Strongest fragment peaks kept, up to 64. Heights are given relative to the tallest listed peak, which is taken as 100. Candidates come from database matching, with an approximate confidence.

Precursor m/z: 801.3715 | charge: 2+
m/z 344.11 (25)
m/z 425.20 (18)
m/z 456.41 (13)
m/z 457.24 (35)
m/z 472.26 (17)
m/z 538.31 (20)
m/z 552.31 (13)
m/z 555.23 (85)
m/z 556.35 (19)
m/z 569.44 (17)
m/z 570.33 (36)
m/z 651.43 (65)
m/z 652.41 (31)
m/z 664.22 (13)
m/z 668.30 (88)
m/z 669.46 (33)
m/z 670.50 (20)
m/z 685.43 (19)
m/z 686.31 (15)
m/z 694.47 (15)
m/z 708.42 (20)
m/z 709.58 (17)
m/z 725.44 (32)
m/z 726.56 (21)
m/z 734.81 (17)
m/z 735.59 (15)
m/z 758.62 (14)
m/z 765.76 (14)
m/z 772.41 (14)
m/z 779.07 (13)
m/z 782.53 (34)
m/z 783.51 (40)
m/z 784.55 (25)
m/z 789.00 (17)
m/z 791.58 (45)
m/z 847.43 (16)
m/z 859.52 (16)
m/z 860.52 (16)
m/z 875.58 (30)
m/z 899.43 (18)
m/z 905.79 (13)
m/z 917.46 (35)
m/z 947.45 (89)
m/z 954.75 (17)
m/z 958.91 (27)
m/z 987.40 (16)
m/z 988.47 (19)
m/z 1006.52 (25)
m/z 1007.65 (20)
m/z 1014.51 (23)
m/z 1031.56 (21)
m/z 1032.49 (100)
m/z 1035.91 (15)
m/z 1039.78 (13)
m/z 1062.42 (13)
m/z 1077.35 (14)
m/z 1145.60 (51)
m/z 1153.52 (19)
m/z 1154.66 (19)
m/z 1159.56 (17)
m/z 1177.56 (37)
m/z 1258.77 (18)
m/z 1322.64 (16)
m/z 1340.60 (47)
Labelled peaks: 344.11 b3+; 425.20 y3+; 457.24 b4+; 552.31 b5-H2O+; 570.33 b5+; 685.43 b6+; 899.43 y8-H2O+; 917.46 y8+; 1014.51 b10+; 1032.49 y9+; 1145.60 y10+; 1159.56 b11-H2O+; 1177.56 b11+; 1322.64 b12-H2O+; 1340.60 b12+
Sequence: DDILIDGGNTYYKD
How sure: firm
Modified residues: none
Elemental formula: C70H104N16O27
Calculated mass: 1600.7257 Da
Intensity explained: 29%
Bond coverage: 7 of 13
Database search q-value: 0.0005
From protein: 6-phosphogluconate dehydrogenase, NADP(+)-dependent, decarboxylating (gndA, P80859)
Species: Bacillus subtilis
Specificity: one end was not made by the enzyme

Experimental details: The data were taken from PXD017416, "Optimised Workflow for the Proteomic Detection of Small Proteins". Sample species: Bacillus subtilis subsp. subtilis str. 168. Experimental condition: strain: 168 trp+; material: cells (intracellular proteins); extract: Lys-C digest; method: LTQ Orbitrap Elite, CID. Ion dissociation was performed by CID. Fragment tolerance: 0.5 m/z.